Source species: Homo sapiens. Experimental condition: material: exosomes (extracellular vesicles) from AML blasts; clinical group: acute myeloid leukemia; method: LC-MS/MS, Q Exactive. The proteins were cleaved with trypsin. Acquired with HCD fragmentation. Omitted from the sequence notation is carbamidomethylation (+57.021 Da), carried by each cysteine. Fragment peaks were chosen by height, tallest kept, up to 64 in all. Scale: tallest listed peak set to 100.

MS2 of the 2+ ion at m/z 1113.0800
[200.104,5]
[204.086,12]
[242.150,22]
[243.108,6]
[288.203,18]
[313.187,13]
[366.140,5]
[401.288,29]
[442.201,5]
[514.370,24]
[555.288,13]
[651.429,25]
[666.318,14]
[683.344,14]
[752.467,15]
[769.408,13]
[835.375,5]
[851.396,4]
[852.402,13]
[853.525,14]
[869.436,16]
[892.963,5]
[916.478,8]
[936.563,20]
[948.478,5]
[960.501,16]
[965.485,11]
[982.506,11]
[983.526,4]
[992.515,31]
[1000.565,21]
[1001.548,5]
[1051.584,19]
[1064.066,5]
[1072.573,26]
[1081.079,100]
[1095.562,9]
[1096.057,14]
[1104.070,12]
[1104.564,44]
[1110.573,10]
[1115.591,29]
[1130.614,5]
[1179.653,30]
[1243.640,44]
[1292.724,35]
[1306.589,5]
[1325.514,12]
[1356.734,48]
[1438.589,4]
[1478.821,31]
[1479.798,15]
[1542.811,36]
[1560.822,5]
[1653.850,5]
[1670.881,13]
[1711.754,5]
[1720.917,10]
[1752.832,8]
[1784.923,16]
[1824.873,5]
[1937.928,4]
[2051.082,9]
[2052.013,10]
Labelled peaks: 288.203 = y2, 401.288 = y3, 514.370 = y4, 651.429 = y5, 752.467 = y6, 853.525 = y7, 1000.565 = y8, 1115.591 = y9, 1243.640 = y10, 1356.734 = y11, 1542.811 = y12, 1670.881 = y13, 1784.923 = y14, 892.963 = y14++, 992.515 = y16++, 242.150 = b2, 313.187 = b3, 555.288 = b5, 683.344 = b6, 869.436 = b7, 982.506 = b8, 1110.573 = b9, 1711.754 = b14, 1824.873 = b15, 1937.928 = b16, 936.563 = y8-CH4SO, 983.526 = y8-NH3, 1051.584 = y9-CH4SO, 1179.653 = y10-CH4SO, 1292.724 = y11-CH4SO, 1653.850 = y13-NH3, 1720.917 = y14-CH4SO, 948.478 = y15-NH3++, 960.501 = y16-CH4SO++, 666.318 = b6-NH3, 852.402 = b7-NH3, 965.485 = b8-NH3, 1081.079 = precursor-CH4SO++, 1104.070 = precursor-H2O++, 1104.564 = precursor-NH3++, 200.104 = QA internal, 243.108 = QN internal, 442.201 = QAQN internal
Plausible peptides:
1. LQAQNQWLQDM[Oxidation]TTHLILR - 0.99
PTMs: oxidation on M11
Precursor mass error: +1.4 ppm
Matched intensity: 80%